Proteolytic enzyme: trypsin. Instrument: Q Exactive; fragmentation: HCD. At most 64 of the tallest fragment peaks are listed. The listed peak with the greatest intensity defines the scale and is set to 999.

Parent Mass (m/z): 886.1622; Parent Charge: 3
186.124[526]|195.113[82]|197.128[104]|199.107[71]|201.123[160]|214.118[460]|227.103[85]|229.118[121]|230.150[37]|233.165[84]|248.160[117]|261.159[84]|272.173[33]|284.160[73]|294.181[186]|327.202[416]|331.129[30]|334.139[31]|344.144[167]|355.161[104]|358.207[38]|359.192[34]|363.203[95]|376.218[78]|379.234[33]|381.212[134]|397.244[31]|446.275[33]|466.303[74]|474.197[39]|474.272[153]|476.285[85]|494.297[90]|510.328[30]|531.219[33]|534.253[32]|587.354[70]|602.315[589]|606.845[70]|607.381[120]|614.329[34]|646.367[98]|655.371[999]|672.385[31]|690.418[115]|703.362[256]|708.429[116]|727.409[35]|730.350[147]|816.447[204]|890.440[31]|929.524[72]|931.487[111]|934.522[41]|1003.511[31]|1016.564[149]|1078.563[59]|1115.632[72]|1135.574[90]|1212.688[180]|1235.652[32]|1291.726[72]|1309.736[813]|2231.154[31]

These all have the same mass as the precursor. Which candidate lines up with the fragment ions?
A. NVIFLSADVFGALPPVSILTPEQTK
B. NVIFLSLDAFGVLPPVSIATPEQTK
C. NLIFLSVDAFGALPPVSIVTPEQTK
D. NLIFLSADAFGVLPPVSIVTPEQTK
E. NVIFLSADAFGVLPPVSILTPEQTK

NVIFLSADAFGVLPPVSILTPEQTK, choice E. Matched fragment ions of the b and y series: 16 for A, 8 for B, 4 for C, 4 for D and 19 for E.

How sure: near certain
Fragment assignments: 186.124 [a2] | 195.113 [int. PP] | 197.128 [int. PV] | 199.107 [int. TP] | 201.123 [int. LS] | 214.118 [b2] | 227.103 [int. PE] | 230.150 [y2-H2O] | 233.165 [int. IF-CO] | 248.160 [y2] | 261.159 [int. IF] | 284.160 [int. PVS] | 294.181 [int. PPV] | 327.202 [b3] | 334.139 [int. DAF] | 355.161 [int. PEQ] | 358.207 [y3-H2O] | 359.192 [y3-NH3] | 376.218 [y3] | 381.212 [int. PPVS] | 397.244 [int. PVSI] | 446.275 [a4] | 474.272 [b4] | 494.297 [int. PPVSI] | 510.328 [int. PVSIL] | 587.354 [b5] | 602.315 [y5] | 606.845 [y11²⁺] | 607.381 [int. PPVSIL] | 646.367 [y12-H2O²⁺] | 655.371 [y12²⁺] | 703.362 [y6] | 727.409 [b7-H2O] | 816.447 [y7] | 929.524 [y8] | 931.487 [b9] | 1016.564 [y9] | 1078.563 [b10] | 1115.632 [y10] | 1135.574 [b11] | 1212.688 [y11] | 1291.726 [y12-H2O] | 1309.736 [y12]